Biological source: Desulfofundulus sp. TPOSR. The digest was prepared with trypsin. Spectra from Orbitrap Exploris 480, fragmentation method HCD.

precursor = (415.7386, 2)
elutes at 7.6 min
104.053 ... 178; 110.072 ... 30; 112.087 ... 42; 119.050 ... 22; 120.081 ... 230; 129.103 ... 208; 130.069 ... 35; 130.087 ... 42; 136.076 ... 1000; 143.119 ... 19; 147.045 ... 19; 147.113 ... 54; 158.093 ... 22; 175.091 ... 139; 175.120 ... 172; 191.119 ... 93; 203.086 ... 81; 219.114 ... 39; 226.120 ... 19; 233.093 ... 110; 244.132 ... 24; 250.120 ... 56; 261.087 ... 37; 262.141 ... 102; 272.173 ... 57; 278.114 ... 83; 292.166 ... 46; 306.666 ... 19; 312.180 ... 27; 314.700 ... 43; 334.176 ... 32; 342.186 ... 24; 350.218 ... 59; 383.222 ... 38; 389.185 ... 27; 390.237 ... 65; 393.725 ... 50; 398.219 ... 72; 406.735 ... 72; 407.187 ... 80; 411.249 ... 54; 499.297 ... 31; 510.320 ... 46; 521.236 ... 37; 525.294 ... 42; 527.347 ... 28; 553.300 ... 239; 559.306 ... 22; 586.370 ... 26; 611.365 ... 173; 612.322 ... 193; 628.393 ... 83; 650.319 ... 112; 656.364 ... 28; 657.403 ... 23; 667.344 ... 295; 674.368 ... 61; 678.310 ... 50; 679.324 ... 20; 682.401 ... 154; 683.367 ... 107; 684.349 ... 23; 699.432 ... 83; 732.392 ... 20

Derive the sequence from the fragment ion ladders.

The precursor appears at m/z 415.7386 with charge 2+; its neutral mass is 829.463 Da.

With water plus a proton (19.018) as the starting point, the y ladder from the C-terminus reads:
y1 175.120: +156.102 = R
y2 272.173: +97.053 = P
y4 527.347: +255.174 = a gap, perhaps R + V
y5 628.393: +101.046 = T
y6 699.432: +71.039 = A
The whole peptide (MH+) lies 131.04 above the last y ion, matching M

The b-ion series, read from the N-terminus, with a start of 1.007 (one proton):
b2 203.086: +202.079 = a gap, perhaps A + M, or C + V, or D + S, or T + T
b ion 559.306: +356.220 = residues not identified by this step
b ion 656.364: +97.058 = P
MH+ - H2O - last b ion: 156.10 = R

Reading, N- to C-terminus: MAT[255.174 Da]PR (unresolved stretches are given as masses).

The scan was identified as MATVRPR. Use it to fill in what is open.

VR accounts for the 255.174 gap (calc. 255.170).
Total: 829.459 Da calculated, 829.463 Da from the precursor.

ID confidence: very likely
Ion assignments:
| m/z | ion |
|---|---|
| 175.120 | y1 |
| 272.173 | y2 |
| 527.347 | y4 |
| 628.393 | y5 |
| 314.700 | y5(2+) |
| 699.432 | y6 |
| 350.218 | y6(2+) |
| 203.086 | b2 |
| 559.306 | b5 |
| 656.364 | b6 |
| 158.093 | y1-NH3 |
| 411.249 | y3-NH3 |
| 510.320 | y4-NH3 |
| 611.365 | y5-NH3 |
| 682.401 | y6-NH3 |
| 175.091 | a2 |
| 406.735 | precursor-H2O(2+) |
| 104.053 | imm. M |
| 112.087 | imm. R-NH3 |